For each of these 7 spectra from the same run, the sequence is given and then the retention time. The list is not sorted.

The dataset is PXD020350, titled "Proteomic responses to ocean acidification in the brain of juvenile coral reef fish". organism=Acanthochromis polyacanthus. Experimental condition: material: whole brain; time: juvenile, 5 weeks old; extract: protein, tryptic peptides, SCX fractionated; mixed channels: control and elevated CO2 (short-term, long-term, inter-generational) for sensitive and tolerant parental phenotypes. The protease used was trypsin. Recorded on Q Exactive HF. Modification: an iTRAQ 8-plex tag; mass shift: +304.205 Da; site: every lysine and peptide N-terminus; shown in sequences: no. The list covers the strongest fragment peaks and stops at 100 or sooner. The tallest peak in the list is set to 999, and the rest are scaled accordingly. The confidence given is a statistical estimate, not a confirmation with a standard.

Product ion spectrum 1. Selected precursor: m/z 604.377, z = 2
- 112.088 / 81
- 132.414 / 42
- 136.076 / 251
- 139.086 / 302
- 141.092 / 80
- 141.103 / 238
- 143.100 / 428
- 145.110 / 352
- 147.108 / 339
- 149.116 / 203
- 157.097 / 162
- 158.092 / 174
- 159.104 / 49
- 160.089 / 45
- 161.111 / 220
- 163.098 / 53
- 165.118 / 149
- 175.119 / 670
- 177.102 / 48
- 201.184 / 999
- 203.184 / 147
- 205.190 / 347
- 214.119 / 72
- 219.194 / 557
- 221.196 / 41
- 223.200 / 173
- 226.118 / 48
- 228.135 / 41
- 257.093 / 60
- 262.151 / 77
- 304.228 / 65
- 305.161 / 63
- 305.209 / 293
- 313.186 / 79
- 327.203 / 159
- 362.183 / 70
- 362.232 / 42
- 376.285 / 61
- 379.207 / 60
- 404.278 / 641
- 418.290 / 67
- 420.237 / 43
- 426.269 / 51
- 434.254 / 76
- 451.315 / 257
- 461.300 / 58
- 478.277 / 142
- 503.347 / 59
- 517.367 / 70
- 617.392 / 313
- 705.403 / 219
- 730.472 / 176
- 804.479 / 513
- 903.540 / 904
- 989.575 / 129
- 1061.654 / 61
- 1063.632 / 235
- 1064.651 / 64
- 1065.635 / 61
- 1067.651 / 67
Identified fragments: {"y(1)": 175.12, "y(3)": 379.21, "y(4)": 478.28, "y(6)": 705.40, "y(7)": 804.48, "b(1)": 404.28, "b(2)": 503.35, "b(3)": 617.39, "b(4)": 730.47, "y(1)-NH3": 158.09, "y(2)-NH3": 305.16, "y(3)-NH3": 362.18, "a(1)": 376.29, "internal VNI": 327.20, "internal VNIV": 426.27, "Imm-R-NH3": 112.09, "cleaved tag": 305.21}
Candidate: VVNIVGFR 99%
Eluted at 27.9 min

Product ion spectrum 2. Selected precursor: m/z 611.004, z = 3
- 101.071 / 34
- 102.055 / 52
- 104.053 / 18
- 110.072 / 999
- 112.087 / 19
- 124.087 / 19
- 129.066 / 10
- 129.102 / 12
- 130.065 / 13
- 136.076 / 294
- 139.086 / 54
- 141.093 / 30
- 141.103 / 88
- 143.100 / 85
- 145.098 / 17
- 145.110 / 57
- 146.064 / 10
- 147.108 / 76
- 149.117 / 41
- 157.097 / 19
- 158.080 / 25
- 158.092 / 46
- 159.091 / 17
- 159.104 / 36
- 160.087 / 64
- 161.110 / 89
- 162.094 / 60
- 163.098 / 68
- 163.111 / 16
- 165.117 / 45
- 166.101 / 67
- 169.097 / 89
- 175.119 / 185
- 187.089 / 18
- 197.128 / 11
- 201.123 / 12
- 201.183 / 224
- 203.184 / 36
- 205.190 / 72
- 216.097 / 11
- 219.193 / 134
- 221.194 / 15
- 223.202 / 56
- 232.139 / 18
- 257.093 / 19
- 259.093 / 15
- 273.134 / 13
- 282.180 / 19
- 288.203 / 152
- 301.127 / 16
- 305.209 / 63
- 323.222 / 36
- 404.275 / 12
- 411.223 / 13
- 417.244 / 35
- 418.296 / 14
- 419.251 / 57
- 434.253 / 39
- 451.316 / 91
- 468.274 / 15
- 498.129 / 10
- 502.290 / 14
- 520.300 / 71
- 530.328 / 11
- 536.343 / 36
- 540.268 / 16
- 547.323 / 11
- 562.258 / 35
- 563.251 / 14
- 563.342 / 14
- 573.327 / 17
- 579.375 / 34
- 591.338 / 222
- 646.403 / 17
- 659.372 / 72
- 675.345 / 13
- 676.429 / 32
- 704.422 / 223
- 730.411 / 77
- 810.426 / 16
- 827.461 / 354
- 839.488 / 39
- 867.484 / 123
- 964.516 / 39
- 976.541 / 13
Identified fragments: {"y(1)": 175.12, "y(2)": 288.20, "y(3)": 417.24, "y(5)": 659.37, "y(6)": 730.41, "y(7)": 827.46, "y(8)": 964.52, "b(1)": 419.25, "b(2)": 520.30, "b(3)": 591.34, "b(4)": 704.42, "b(5)": 867.48, "y(1)-NH3": 158.09, "y(7)-NH3": 810.43, "b(2)-H2O": 502.29, "b(3)-H2O": 573.33, "a(3)": 563.34, "a(4)": 676.43, "a(5)": 839.49, "internal PA-CO": 141.10, "internal PA": 169.10, "internal EE": 259.09, "internal YH-CO": 273.13, "internal PAL": 282.18, "internal YH": 301.13, "internal PALE": 411.22, "internal PALEE": 540.27, "Imm-E": 102.06, "Imm-H": 110.07, "Imm-R-NH3": 112.09, "Imm-Y": 136.08}
Candidate: NTALYHPALEELR 99%
Eluted at 22.1 min

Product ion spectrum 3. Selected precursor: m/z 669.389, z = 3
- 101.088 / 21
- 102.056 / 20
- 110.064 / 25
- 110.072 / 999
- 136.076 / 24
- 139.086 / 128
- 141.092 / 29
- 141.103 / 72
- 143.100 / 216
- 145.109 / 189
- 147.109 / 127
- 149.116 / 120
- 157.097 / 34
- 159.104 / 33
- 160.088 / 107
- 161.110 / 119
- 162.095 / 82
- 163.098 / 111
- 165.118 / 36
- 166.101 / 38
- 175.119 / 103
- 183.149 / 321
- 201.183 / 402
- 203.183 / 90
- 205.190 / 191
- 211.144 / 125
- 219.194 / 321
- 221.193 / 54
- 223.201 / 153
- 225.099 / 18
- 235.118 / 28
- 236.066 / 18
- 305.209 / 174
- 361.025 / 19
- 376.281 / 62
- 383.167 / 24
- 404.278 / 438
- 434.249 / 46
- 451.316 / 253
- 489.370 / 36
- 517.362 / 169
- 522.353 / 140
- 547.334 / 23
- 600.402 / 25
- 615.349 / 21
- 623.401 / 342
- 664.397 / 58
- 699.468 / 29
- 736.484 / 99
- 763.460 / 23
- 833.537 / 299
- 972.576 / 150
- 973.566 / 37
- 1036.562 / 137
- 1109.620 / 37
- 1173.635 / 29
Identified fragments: {"y(1)": 451.32, "y(2)": 522.35, "y(3)": 623.40, "y(4)": 736.48, "y(5)": 833.54, "b(1)": 404.28, "b(2)": 517.36, "b(3)": 664.40, "b(4)": 763.46, "b(7)": 1036.56, "b(3)-CH4SO": 600.40, "b(4)-CH4SO": 699.47, "b(8)-CH4SO": 1109.62, "a(1)": 376.28, "a(2)": 489.37, "internal PI-CO": 183.15, "internal PI": 211.14, "internal HP": 235.12, "Imm-H": 110.07, "cleaved tag": 305.21}
Candidate: VIM[Oxidation]VTGDHPITAK 99%
Eluted at 20.1 min

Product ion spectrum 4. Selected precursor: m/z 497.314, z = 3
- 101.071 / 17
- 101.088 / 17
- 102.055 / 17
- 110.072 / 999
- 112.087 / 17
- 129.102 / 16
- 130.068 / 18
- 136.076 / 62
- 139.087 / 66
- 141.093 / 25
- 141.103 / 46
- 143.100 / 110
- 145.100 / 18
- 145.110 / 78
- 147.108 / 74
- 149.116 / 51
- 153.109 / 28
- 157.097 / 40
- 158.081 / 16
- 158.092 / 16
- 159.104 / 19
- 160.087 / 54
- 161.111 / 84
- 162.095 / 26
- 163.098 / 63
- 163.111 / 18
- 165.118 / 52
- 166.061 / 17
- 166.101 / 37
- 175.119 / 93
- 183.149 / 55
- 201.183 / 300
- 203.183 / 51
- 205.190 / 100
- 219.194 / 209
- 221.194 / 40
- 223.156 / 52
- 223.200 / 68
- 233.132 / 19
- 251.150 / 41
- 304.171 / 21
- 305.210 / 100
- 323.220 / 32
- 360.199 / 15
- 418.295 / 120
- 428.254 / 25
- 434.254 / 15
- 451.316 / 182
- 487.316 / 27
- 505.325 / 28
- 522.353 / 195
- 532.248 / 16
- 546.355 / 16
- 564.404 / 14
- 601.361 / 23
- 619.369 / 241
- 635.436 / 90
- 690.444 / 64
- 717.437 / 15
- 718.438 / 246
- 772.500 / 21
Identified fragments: {"y(1)": 451.32, "y(2)": 522.35, "y(3)": 635.44, "y(4)": 772.50, "b(1)": 418.30, "b(2)": 505.33, "b(3)": 619.37, "b(4)": 718.44, "b(5) 2+": 428.25, "b(2)-H2O": 487.32, "b(3)-H2O": 601.36, "a(4)": 690.44, "internal HL-CO": 223.16, "internal HL": 251.15, "Imm-H": 110.07, "cleaved tag": 305.21}
Candidate: LSNVHLAK 99%
Eluted at 17.1 min

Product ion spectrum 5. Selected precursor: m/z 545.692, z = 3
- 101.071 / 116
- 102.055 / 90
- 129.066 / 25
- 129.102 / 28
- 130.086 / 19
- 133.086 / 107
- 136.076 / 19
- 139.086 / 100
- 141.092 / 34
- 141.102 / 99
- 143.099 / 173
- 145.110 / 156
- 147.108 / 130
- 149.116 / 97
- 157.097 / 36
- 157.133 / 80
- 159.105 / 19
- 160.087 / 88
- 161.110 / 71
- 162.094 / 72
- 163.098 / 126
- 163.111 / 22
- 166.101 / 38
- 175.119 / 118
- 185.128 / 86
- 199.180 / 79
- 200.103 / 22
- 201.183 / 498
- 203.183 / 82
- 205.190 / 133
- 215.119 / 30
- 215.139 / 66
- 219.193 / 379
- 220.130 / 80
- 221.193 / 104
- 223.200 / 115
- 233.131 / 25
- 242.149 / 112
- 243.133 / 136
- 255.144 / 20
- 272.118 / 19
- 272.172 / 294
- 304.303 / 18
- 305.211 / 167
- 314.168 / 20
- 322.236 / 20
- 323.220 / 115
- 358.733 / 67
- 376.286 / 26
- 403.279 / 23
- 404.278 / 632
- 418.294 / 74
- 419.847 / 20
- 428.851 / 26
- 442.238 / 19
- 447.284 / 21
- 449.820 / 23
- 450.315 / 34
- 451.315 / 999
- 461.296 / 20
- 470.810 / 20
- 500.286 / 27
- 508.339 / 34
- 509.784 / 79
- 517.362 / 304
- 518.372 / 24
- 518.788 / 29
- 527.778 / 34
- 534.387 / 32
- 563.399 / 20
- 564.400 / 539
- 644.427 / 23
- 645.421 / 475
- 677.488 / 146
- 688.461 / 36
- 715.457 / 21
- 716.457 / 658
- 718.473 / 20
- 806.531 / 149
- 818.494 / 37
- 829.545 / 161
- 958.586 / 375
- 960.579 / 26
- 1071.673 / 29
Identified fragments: {"y(1)": 451.32, "y(2)": 564.40, "y(3)": 677.49, "y(4)": 806.53, "b(1)": 404.28, "b(2)": 517.36, "b(3)": 645.42, "b(4)": 716.46, "b(5)": 829.55, "b(6)": 958.59, "b(7)": 1071.67, "a(1)": 376.29, "a(4)": 688.46, "internal AL-CO": 157.13, "internal AL": 185.13, "internal QA": 200.10, "internal LE-CO": 215.14, "internal LQ": 242.15, "internal LE": 243.13, "internal ALE": 314.17, "Imm-Q": 101.07, "Imm-E": 102.06, "cleaved tag": 305.21}
Candidate: VLQALELLK 99%
Eluted at 40.9 min

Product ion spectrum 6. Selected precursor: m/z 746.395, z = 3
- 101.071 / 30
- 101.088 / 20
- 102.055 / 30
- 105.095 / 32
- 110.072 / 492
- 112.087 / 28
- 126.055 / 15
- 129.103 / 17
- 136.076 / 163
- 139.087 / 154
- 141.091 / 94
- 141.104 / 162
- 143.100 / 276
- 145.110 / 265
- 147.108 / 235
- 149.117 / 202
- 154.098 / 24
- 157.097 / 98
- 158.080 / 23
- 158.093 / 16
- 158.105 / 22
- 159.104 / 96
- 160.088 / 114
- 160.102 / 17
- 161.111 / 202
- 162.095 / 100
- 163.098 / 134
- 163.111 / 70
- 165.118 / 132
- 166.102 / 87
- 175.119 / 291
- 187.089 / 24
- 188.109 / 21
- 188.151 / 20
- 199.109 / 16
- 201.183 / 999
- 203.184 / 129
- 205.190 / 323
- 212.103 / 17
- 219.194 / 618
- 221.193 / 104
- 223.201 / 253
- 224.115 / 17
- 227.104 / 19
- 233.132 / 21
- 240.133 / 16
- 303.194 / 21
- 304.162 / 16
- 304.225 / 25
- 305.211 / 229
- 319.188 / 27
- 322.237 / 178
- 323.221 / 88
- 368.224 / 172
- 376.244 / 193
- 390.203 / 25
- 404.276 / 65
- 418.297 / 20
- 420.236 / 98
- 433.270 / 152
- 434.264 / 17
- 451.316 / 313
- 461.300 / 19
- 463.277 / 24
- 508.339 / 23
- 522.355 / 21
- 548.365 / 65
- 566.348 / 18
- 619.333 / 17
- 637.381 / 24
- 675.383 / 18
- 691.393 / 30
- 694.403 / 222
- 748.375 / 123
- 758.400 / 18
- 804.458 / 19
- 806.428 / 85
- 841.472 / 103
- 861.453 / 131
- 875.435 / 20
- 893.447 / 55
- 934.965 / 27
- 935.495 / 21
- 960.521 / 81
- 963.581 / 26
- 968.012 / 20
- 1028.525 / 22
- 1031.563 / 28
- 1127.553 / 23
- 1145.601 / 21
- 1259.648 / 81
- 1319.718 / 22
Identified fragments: {"y(1)": 451.32, "y(2)": 566.35, "y(3)": 637.38, "y(3) 2+": 319.19, "y(4)": 694.40, "y(5)": 841.47, "b(1)": 433.27, "b(3)": 619.33, "b(4)": 748.38, "b(5)": 861.45, "b(6)": 960.52, "b(7)": 1031.56, "b(8)": 1145.60, "b(9)": 1259.65, "Imm-Q": 101.07, "Imm-E": 102.06, "Imm-H": 110.07, "cleaved tag": 305.21}
Candidate: QGEELVANNHFGADK 99%
Eluted at 18.3 min

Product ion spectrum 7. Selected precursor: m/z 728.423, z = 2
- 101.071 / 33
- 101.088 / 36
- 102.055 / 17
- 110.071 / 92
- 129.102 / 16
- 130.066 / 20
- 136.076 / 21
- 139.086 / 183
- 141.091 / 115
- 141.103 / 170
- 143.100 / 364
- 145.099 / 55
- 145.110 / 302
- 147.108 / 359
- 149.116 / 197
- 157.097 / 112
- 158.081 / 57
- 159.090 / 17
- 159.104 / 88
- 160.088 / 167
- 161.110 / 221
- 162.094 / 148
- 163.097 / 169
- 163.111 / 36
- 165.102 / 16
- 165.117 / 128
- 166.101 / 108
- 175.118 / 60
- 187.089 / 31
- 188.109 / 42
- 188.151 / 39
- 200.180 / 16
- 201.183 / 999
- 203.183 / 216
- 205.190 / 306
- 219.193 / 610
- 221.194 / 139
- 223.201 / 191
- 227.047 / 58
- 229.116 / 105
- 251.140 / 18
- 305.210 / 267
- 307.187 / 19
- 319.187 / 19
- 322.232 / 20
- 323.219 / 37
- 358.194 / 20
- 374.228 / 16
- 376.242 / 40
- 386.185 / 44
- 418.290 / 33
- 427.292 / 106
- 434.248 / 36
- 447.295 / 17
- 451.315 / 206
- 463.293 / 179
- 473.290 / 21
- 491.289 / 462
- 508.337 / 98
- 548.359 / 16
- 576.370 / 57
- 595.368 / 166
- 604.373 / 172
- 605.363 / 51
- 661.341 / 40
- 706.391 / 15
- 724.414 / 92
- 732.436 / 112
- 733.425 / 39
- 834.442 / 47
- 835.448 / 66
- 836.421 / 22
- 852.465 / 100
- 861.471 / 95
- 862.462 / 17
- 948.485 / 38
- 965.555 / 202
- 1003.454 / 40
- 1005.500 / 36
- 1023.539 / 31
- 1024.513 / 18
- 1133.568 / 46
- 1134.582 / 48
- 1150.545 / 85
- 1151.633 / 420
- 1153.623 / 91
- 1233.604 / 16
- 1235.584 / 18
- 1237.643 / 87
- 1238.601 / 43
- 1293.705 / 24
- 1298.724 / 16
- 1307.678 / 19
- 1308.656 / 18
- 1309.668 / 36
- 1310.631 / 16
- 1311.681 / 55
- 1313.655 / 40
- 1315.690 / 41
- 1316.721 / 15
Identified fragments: {"y(1)": 451.32, "y(2)": 508.34, "y(3)": 595.37, "y(4)": 724.41, "y(5)": 852.47, "y(6)": 965.56, "b(1)": 491.29, "b(2)": 604.37, "b(3)": 732.44, "b(4)": 861.47, "y(4)-H2O": 706.39, "y(5)-NH3": 835.45, "a(1)": 463.29, "Imm-Q": 101.07, "Imm-E": 102.06, "Imm-W": 159.09, "cleaved tag": 305.21}
Candidate: WLQESGK 99%
Eluted at 20.6 min